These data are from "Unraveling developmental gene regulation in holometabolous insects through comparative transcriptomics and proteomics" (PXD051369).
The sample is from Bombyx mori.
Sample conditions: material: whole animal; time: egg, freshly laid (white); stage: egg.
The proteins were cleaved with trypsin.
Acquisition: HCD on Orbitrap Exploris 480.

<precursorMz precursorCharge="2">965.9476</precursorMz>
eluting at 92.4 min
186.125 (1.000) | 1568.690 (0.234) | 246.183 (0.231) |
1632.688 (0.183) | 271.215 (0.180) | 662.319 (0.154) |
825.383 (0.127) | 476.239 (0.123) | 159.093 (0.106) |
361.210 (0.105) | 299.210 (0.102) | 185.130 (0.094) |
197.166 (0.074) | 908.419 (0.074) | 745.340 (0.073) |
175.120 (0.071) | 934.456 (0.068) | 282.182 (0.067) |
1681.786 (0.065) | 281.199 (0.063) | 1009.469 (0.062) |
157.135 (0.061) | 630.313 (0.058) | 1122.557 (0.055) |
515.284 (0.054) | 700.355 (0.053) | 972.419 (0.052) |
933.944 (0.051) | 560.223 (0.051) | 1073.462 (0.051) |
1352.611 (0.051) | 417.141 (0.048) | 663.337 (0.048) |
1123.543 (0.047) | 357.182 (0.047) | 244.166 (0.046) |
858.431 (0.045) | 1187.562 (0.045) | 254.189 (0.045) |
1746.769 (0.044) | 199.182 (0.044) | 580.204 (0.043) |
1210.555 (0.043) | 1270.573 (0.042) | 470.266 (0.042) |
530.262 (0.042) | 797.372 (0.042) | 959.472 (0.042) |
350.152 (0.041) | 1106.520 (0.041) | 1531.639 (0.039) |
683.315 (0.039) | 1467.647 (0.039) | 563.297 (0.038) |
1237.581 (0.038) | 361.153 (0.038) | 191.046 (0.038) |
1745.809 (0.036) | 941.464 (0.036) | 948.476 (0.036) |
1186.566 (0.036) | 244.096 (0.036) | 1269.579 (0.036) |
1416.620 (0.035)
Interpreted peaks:
y2: 246.183
y3: 361.210
y4: 476.239
y5: 662.319
y6: 825.383
y7: 972.419
y8: 1073.462
y9: 1186.566
y11: 1416.620
y12: 1531.639
y13: 1632.688
b2: 299.210
b4: 515.284
b5: 630.313
b6: 745.340
b7: 858.431
b8: 959.472
b9: 1106.520
b10: 1269.579
y7-CH4SO: 908.419
y8-CH4SO: 1009.469
y9-CH4SO: 1122.557
y10-CH4SO: 1237.581
y11-CH4SO: 1352.611
y12-CH4SO: 1467.647
y13-CH4SO: 1568.690
b2-H2O: 281.199
b2-NH3: 282.182
b8-H2O: 941.464
a2: 271.215
precursor-CH4SO++: 933.944
internal WDD: 417.141
internal YWDD: 580.204
immonium W: 159.093
y9 iso1: 1187.562
b10 iso1: 1270.573
Peptide: K[+57.0215]ITDDDLTM[+15.9949]YWDDVK (confidence 80%); alternatively [+57.0215]-KITDDDLTM[+15.9949]YWDDVK (confidence 10%)
Positional isomers that this scan does not fully resolve.
Measured neutral mass: 1929.881 Da